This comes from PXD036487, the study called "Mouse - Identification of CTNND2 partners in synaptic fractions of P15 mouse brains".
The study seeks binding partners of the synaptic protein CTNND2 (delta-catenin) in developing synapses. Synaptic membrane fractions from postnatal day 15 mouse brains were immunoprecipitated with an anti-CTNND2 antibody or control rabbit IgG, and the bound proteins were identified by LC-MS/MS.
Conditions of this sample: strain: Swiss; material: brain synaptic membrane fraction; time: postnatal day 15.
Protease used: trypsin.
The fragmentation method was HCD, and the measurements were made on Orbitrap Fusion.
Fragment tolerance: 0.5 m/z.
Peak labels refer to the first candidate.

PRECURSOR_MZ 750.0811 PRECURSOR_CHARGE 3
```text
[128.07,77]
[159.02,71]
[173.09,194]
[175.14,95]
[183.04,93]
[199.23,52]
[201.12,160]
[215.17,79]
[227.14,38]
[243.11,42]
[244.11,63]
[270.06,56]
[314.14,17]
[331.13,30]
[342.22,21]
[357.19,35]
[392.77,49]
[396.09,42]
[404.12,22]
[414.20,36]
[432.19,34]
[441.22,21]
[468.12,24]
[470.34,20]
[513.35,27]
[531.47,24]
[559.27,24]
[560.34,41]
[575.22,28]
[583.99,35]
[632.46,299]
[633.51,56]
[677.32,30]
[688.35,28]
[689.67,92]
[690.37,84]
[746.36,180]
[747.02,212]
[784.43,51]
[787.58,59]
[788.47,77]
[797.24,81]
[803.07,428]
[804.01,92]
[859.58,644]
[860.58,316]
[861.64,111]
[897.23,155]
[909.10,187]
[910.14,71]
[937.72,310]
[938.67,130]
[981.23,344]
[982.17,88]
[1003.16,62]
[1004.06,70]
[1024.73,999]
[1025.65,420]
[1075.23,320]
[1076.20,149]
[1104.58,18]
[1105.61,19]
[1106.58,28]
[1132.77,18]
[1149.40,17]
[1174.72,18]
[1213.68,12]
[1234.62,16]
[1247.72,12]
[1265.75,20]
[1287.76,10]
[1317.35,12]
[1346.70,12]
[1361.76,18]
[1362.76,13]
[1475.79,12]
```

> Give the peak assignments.
175.14 -> y1 +R | 784.43 -> y6 | 392.77 -> y6 2+ | 632.46 -> y10 2+ | 689.67 -> y11 2+ +D | 746.36 -> y12 2+ +L | 803.07 -> y13 2+ +L | 859.58 -> y14 2+ +L | 909.10 -> y15 2+ +V | 937.72 -> y16 2+ +G | 1024.73 -> y18 2+ +SS | 1075.23 -> y19 2+ +T | 201.12 -> b2 +VT | 432.19 -> b5 +SSG | 531.47 -> b6 +V | 183.04 -> b2-H2O | 357.19 -> b4-H2O | 414.20 -> b5-H2O | 513.35 -> b6-H2O | 173.09 -> a2 | 981.23 -> y17 2+ or b18 2+

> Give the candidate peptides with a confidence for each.
1. VTSSGVLLLDNYSDRIQVLR 0.99

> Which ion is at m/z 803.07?
That peak, m/z 803.07, is y13 2+: the last 13 residues (LLDNYSDRIQVLR), charge 2+.

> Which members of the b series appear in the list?
b2, b5 and b6.

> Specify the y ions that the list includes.
y1, y6, y10, y11, y12, y13, y14, y15, y16, y18 and y19.

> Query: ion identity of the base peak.
The peak at m/z 1024.73 comes from y18 2+, that is, the last 18 residues (SSGVLLLDNYSDRIQVLR), charge 2+.